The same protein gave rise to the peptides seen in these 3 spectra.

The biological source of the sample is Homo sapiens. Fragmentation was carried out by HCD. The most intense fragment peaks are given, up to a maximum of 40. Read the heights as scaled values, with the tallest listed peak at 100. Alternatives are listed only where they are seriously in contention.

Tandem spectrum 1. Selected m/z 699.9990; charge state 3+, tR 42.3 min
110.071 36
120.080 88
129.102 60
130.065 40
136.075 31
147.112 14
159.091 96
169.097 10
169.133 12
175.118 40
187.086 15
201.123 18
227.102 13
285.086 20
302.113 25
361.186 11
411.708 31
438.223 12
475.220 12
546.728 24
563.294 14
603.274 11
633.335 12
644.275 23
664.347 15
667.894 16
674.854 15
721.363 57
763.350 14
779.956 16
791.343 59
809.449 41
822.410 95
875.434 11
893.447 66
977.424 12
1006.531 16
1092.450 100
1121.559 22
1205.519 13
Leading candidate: GDREWFWDLATGTMKER [confident, 99%]
Ion assignments:
- 120.080: F immonium
- 159.091: W immonium
- 175.118: y1
- 302.113: internal WD
- 361.186: y6^2
- 411.708: y7^2
- 438.223: y8-H2O^2
- 546.728: b8^2
- 563.294: y4
- 603.274: b9^2
- 644.275: b5
- 664.347: y5
- 721.363: y6
- 763.350: a6
- 791.343: b6
- 822.410: y7
- 875.434: y8-H2O
- 893.447: y8
- 977.424: b7
- 1006.531: y9
- 1092.450: b8
- 1121.559: y10

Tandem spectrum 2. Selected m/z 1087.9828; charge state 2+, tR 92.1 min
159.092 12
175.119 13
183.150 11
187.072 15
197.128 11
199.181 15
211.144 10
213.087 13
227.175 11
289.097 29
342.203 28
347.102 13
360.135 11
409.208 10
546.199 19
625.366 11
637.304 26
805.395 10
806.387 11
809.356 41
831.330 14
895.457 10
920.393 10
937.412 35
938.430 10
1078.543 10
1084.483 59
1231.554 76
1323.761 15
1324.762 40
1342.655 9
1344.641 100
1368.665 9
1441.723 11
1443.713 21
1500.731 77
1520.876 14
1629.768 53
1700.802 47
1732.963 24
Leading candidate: GEC(+57.02)QAEGVLFFQGDREWF [confident, 99%]
Ion assignments:
- 159.092: W immonium
- 187.072: b2
- 289.097: internal C(+57.02)Q
- 347.102: b3
- 360.135: internal C(+57.02)QA
- 546.199: b5
- 637.304: y4
- 806.387: y13-H2O^2
- 809.356: y6
- 831.330: b8
- 920.393: y7-NH3
- 937.412: y7
- 1084.483: y8
- 1231.554: y9
- 1344.641: y10
- 1443.713: y11
- 1500.731: y12
- 1629.768: y13
- 1700.802: y14

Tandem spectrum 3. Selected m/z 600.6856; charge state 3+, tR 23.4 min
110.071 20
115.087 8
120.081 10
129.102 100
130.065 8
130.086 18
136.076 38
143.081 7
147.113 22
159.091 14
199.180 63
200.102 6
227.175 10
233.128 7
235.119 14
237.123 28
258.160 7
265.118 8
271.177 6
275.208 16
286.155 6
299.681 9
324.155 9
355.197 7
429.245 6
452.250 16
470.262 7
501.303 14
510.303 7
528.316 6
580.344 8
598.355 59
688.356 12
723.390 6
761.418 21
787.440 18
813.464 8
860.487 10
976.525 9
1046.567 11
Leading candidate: LIKGDKVWVYPPEKK [confident, 99%]
Ion assignments:
- 129.102: y1-H2O
- 130.086: y1-NH3
- 136.076: Y immonium
- 147.113: y1
- 159.091: W immonium
- 199.180: a2
- 227.175: b2
- 258.160: internal VW-CO
- 275.208: y2
- 286.155: internal VW
- 299.681: y5^2
- 324.155: internal PPE
- 355.197: internal PEK
- 429.245: internal KGDK
- 452.250: internal PPEK
- 501.303: y4
- 580.344: y5-H2O
- 598.355: y5
- 723.390: y12^2
- 761.418: y6
- 787.440: y13^2
- 860.487: y7
- 1046.567: y8

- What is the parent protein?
  Hemopexin (HPX, P02790).

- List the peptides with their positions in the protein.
  LIKGDKVWVYPPEKK (110-124), GECQAEGVLFFQGDREWF (152-169), GDREWFWDLATGTMKER (164-180).

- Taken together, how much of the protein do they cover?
  Coverage: 44 of 462 residues, 10%.